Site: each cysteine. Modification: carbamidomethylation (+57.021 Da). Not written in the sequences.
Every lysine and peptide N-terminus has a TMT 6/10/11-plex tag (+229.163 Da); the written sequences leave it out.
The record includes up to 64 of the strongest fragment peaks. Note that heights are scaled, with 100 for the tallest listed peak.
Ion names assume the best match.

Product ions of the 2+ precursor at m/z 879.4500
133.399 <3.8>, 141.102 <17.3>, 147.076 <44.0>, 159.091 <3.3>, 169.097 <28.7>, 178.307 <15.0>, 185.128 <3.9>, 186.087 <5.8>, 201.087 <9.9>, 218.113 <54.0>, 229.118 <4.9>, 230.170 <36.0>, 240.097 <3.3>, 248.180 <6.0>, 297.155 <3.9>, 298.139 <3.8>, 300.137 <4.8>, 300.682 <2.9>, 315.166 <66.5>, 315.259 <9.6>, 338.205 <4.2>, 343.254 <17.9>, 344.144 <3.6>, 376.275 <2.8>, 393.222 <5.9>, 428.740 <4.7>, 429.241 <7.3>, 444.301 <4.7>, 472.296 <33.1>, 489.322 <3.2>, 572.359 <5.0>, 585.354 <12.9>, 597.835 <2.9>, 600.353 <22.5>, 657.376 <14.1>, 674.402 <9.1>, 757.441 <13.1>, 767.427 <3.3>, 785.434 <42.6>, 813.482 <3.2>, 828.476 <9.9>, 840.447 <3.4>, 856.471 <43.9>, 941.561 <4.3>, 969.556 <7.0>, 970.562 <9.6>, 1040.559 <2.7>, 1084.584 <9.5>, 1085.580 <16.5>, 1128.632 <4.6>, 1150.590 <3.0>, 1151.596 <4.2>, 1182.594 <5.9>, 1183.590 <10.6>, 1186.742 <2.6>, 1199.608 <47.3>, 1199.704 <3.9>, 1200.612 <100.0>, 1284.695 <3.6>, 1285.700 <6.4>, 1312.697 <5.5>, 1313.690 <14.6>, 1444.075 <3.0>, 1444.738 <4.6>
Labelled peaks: 147.076 is y1, 218.113 is y2, 315.166 is y3, 343.254 is b1, 472.296 is b2, 600.353 is b3, 657.376 is b4, 785.434 is b5, 856.471 is b6, 969.556 is b7, 1084.584 is b8, 1199.608 is b9, 1312.697 is b10, 201.087 is y2-NH3, 297.155 is y3-H2O, 298.139 is y3-NH3, 767.427 is b5-H2O, 315.259 is a1, 444.301 is a2, 572.359 is a3, 757.441 is a5, 828.476 is a6, 941.561 is a7, 1284.695 is a10, 141.102 is int(PA-CO), 169.097 is int(PA), 185.128 is int(AI), 186.087 is int(QG), 229.118 is int(ID), 300.137 is int(MPA), 344.144 is int(IDD), 230.170 is tag ion
Best hit: LEQGQAIDDLMPAQ
Estimated probability: 99%
Chemical formula: C72[13C]4H125N18[15N]O26S; Precursor error: -0.8 ppm; Cleavages seen: 13 of 13; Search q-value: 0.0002; Source protein: Creatine kinase B-type (Ckb, Q04447); Residues: 367-380; Organism: Mus musculus; Termini: one end was not made by the enzyme

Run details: Source species: Mus musculus. Sample details: material: jejunal tissue. The digesting enzyme was trypsin. Fragmentation by HCD; spectra measured on Orbitrap Fusion Lumos.